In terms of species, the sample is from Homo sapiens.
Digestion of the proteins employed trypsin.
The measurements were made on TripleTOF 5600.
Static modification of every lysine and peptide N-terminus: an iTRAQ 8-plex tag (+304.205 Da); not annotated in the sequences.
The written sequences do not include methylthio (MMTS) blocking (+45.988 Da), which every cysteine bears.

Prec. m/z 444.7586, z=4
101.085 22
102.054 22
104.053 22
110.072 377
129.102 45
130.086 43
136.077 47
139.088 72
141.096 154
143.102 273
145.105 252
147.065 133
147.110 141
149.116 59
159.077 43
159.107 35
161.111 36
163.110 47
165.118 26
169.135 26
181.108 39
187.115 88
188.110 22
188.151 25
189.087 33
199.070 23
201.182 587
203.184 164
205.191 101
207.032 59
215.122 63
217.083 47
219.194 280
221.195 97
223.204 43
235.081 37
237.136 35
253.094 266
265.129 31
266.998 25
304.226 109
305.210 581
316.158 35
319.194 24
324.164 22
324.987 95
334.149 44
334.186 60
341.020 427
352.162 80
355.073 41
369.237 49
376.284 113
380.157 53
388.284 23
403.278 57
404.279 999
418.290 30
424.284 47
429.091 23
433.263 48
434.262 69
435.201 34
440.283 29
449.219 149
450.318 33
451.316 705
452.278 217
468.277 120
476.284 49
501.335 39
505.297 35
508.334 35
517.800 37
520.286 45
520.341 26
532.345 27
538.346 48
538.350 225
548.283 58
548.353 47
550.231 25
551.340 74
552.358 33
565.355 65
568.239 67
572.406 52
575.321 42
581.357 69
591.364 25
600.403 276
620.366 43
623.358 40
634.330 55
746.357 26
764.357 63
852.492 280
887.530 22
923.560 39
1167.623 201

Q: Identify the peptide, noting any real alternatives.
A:
1. VPVHDVTDASK, probability 0.99

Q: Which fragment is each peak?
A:
- Imm-H, 110.072
- PVH internal, 334.186
- VHD internal, 352.162
- b(4) 2+, 369.237
- a(1), 376.284
- b(1), 404.279
- PVHD internal, 449.219
- y(1), 451.316
- b(6) 2+, 476.284
- b(2), 501.335
- b(7)-H2O 2+, 517.800
- y(7) 2+, 520.286
- y(2)-H2O, 520.341
- y(2), 538.350
- PVHDV internal, 548.283
- a(3), 572.406
- b(8)-H2O 2+, 575.321
- b(3), 600.403
- b(5), 852.492
- b(8), 1167.623

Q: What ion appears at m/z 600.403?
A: The peak at m/z 600.403 is the ion b(3), which here means the first 3 residues (VPV), charge 1+.

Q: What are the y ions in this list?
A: y1, y2 and y7.

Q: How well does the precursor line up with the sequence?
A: Theoretical m/z = 444.7582, thus error = +0.8 ppm.

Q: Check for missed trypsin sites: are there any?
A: Count: 0.